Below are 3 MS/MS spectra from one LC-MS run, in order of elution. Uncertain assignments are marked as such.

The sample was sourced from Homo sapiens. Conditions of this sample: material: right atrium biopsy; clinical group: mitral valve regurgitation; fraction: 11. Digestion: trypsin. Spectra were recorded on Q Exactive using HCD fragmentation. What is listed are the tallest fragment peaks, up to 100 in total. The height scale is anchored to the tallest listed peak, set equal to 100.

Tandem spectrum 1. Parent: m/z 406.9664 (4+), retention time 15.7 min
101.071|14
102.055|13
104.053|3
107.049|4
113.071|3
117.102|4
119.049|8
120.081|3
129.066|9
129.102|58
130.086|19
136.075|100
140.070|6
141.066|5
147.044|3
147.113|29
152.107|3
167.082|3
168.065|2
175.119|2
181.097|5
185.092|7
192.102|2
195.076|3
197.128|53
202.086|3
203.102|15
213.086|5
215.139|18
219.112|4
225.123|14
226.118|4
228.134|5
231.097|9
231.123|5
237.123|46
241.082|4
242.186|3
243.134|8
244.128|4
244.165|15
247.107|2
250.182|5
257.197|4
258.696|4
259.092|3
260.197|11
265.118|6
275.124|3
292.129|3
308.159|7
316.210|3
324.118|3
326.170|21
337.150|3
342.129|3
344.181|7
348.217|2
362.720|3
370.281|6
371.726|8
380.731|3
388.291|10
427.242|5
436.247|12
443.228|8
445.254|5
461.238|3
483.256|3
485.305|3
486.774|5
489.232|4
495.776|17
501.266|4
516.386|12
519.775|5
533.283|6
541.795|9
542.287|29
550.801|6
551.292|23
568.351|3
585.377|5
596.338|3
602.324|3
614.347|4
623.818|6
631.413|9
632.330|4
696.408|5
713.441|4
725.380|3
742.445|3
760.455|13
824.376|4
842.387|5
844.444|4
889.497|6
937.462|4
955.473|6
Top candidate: none found

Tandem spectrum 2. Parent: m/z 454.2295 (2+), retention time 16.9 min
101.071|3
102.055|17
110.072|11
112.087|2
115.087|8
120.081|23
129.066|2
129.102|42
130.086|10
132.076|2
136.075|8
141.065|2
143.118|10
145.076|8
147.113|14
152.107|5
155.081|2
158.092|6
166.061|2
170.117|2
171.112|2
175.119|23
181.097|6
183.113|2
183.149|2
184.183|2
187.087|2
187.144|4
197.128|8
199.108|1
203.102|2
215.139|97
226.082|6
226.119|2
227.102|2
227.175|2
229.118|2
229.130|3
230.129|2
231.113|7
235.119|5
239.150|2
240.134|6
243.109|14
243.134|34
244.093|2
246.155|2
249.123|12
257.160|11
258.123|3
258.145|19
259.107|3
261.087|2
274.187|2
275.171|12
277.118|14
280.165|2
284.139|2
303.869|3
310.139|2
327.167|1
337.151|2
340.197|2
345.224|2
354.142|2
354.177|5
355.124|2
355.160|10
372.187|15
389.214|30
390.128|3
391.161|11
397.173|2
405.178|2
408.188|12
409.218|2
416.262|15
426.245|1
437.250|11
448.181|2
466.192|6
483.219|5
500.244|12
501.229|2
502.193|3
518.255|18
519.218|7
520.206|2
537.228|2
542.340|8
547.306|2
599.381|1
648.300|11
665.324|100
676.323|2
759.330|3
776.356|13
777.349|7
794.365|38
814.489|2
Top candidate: LEFENQK
How sure: strong, 95%
Calculated monoisotopic mass: 906.4447 Da | Matched intensity: 67% | Order taken from the database: none
Assignments: y5 = 665.324, a2 = 215.139, y1-H2O = 129.102, y6 = 794.365, b2 = 243.134, y3 = 389.214, imm(F) = 120.081, y2-NH3 = 258.145, y4 = 518.255, imm(E) = 102.055, b3-H2O = 372.187, internal-EF = 277.118, internal-NQ = 243.109, y1 = 147.113, y6-H2O = 776.356, internal-EF-CO = 249.123, y4-H2O = 500.244, y2 = 275.171, y2-H2O = 257.160, y5-NH3 = 648.300, internal-FEN = 391.161, y1-NH3 = 130.086, internal-FENQ = 519.218, internal-EN-H2O = 226.082, internal-EF-H2O = 259.107, imm(Q) = 101.071, internal-EN = 244.093, b4-H2O = 501.229, internal-EFEN = 520.206

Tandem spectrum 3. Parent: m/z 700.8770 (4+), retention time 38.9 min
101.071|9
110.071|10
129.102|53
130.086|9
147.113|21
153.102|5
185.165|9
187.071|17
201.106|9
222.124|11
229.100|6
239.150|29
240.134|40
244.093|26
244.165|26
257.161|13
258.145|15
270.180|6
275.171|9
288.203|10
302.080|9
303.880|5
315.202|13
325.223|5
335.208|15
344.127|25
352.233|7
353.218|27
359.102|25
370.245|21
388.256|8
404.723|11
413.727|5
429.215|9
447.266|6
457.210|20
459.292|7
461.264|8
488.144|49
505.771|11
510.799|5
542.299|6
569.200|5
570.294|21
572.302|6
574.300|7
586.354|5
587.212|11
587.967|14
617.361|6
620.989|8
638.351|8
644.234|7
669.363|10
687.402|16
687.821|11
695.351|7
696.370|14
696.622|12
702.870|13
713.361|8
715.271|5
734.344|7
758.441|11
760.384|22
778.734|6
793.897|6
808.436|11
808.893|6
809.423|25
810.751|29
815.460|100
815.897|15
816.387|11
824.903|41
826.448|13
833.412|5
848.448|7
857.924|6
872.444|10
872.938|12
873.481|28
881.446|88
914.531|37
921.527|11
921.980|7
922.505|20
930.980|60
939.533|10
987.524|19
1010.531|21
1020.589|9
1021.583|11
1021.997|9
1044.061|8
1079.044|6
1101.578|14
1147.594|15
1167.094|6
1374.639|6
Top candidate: not identified